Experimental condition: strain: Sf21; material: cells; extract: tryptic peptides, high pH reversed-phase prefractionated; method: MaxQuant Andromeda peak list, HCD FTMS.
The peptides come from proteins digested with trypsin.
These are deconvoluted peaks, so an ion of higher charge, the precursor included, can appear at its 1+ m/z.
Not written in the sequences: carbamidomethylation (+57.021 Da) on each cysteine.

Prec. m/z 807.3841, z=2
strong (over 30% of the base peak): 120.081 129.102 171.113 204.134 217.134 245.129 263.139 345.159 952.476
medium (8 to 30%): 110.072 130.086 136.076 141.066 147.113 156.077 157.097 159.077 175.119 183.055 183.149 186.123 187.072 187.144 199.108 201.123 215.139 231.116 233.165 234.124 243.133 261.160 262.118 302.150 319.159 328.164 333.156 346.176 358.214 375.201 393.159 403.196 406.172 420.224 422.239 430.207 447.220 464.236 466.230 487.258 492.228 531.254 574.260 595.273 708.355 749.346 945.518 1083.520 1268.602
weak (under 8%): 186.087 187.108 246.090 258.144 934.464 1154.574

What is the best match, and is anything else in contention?
TPFGQMPFLEFDGK (confident)

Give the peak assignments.
120.081: imm. F
129.102: y1-H2O
130.086: y1-NH3
147.113: y1
171.113: a2
186.123: y2-H2O
187.108: y2-NH3
199.108: b2
204.134: y2
302.150: int PFG
319.159: y3
328.164: b3-H2O
333.156: int FGQ
346.176: b3
358.214: int PFL
375.201: a4
403.196: b4
430.207: int PFGQ
466.230: y4
487.258: int PFLE
531.254: b5
595.273: y5
708.355: y6
749.346: int PFLEFD
934.464: y8-H2O
952.476: y8
1083.520: y9
1268.602: y11